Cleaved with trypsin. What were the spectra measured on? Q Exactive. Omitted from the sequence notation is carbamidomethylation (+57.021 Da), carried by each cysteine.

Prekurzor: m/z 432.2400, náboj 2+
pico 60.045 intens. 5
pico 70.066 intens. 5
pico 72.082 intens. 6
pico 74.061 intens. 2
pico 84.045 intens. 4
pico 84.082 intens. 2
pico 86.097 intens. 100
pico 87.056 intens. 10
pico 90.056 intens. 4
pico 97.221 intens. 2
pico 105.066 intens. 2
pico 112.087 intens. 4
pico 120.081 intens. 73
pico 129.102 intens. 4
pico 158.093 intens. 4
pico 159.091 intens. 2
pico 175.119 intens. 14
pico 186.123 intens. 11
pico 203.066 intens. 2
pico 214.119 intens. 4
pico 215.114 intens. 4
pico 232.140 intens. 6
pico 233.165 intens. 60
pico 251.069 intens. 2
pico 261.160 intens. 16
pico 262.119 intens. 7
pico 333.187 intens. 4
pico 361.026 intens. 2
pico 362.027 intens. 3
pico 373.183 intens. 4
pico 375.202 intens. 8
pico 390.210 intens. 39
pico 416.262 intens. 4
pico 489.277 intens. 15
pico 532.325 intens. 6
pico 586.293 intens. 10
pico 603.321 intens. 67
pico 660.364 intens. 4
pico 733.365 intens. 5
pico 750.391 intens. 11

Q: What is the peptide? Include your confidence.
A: LFNVGTGR
Confidence in the match: high

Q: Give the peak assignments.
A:
  72.082 V immonium
  74.061 T immonium
  86.097 L/I immonium
  87.056 N immonium
  112.087 R-NH3 immonium
  120.081 F immonium
  158.093 y1-NH3
  175.119 y1
  186.123 int(NV-CO)
  214.119 int(NV)
  215.114 y2-NH3
  232.140 y2
  233.165 a2
  261.160 b2
  262.119 int(FN)
  333.187 y3
  373.183 y4-NH3
  375.202 b3
  390.210 y4
  489.277 y5
  586.293 y6-NH3
  603.321 y6
  733.365 y7-NH3
  750.391 y7